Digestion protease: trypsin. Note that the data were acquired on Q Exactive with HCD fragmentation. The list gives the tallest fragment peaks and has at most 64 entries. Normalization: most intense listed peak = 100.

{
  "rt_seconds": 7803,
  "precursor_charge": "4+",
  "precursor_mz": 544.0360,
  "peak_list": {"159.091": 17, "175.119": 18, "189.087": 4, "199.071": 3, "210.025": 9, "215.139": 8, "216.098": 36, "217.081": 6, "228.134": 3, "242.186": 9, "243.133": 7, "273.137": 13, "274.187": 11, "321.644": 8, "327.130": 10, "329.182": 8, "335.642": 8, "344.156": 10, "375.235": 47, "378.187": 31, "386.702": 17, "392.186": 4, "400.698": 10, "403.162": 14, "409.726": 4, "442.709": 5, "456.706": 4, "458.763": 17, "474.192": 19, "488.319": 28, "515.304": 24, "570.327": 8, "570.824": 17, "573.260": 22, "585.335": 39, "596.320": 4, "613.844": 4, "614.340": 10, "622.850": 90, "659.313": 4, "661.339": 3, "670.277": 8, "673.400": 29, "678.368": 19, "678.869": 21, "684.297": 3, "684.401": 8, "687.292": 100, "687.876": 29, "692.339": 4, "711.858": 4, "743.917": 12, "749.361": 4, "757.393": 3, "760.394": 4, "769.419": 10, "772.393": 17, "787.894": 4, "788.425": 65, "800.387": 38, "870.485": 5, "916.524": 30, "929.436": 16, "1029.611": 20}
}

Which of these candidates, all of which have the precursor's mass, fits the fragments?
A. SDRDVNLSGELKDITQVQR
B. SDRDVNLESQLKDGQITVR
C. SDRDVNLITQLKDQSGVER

Answer: B

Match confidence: 0.99
Peak assignments: 175.119 y1 +R, 274.187 y2 +V, 375.235 y3 +T, 488.319 y4 +I, 673.400 y6 +GQ, 788.425 y7 +D, 916.524 y8 +K, 458.763 y8++, 1029.611 y9 +L, 515.304 y9++, 622.850 y11++ +SQ, 743.917 y13++ +LE, 474.192 b4, 573.260 b5 +V, 344.156 b6++ +N, 800.387 b7 +L, 400.698 b7++, 929.436 b8 +E, 570.327 y10-H2O++, 570.824 y10-NH3++, 613.844 y11-H2O++, 614.340 y11-NH3++, 678.368 y12-H2O++, 670.277 b6-NH3, 335.642 b6-NH3++, 392.186 b7-NH3++, 456.706 b8-NH3++, 772.393 a7, 189.087 int. ES-CO, 199.071 int. ES-H2O, 215.139 int. IT, 216.098 int. SQ, 217.081 int. ES, 228.134 int. NL, 242.186 int. LK, 243.133 int. LE, 329.182 int. SQL, 678.869 y12-H2O++ 13C